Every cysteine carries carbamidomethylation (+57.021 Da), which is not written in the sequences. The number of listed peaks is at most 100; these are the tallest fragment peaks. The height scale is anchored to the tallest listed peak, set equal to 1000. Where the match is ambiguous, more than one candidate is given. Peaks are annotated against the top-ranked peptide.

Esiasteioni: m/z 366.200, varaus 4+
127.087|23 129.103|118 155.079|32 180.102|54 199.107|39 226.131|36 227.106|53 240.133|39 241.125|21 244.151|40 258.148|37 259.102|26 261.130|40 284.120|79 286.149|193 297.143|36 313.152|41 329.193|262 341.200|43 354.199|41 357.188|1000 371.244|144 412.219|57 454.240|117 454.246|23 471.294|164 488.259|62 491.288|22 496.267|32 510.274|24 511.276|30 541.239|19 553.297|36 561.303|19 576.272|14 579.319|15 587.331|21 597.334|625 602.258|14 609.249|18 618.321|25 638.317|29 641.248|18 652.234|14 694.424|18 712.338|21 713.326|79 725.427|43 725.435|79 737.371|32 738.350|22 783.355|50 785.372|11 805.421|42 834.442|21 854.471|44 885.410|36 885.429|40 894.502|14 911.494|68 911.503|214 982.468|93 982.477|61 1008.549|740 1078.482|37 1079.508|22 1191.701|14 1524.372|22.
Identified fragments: 371.244 y3; 597.334 y5; 725.427 y6; 854.471 y7; 911.494 y8; 1008.549 y9; 553.297 y10++; 286.149 b2; 357.188 b3; 454.240 b4; 737.371 b7; 579.319 y5-H2O; 496.267 y9-NH3++; 329.193 a3; 412.219 internal PGEK; 638.317 internal PGEKPE
Proposed peptide: REAPPGEKPEPVR (99%)
Modifications: none
Formula: C63H104N20O20
Intensity explained: 61%
Bonds covered: 8 of 12
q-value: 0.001
Order not shown by the fragments: R1-E2, P9-E10, P11-R13

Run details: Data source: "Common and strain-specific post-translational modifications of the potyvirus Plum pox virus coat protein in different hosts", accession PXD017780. Virions precipitated with methanol-chloroform, reduced, alkylated, digested with Lys-C/trypsin, phosphopeptides enriched by IMAC and Oligo R3, analyzed by nano LC-MS/MS on TripleTOF 5600 in data-dependent mode. Sample details: material: purified virions; extract: phosphopeptide enrichment (IMAC). Proteolysis was carried out with trypsin. The peptides were measured on TripleTOF 5600.